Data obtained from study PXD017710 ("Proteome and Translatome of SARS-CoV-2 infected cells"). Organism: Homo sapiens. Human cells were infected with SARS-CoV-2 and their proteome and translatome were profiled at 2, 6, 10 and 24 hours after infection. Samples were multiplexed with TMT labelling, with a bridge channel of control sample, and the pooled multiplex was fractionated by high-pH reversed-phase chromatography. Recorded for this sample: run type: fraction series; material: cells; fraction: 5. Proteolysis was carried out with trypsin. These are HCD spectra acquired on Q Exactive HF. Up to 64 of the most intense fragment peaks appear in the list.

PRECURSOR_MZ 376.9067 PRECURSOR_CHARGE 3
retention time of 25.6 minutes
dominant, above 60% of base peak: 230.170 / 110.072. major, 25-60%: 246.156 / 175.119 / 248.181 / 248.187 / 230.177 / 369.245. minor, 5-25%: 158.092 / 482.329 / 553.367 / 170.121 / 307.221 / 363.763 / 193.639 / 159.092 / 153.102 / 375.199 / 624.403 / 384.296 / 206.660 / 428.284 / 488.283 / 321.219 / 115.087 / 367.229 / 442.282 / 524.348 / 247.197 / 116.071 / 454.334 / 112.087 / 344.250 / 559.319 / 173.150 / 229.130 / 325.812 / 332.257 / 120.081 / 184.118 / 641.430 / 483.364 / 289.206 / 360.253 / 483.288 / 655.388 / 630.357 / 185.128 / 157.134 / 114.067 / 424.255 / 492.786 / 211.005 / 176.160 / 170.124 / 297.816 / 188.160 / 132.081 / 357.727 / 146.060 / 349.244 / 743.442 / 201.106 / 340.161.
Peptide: [TMT6plex]-RLAALEAR, very high
Calculated mass: 1127.6978 Da | Bond coverage: 7 of 7 | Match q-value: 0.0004 | Observed mass: 1127.698 Da
Annotated peaks: y1 (175.119), y2 (246.156), y3 (375.199), y4 (488.283), y5 (559.319), y6 (630.357), y7 (743.442), b1²⁺ (193.639), b4 (641.430), b4²⁺ (321.219), b6²⁺ (442.282), y1-NH3 (158.092), y2-NH3 (229.130), b2-NH3 (482.329), b3-NH3 (553.367), b4-NH3 (624.403), b5-NH3²⁺ (369.245), R-NH3 immonium (112.087), cleaved tag (230.170)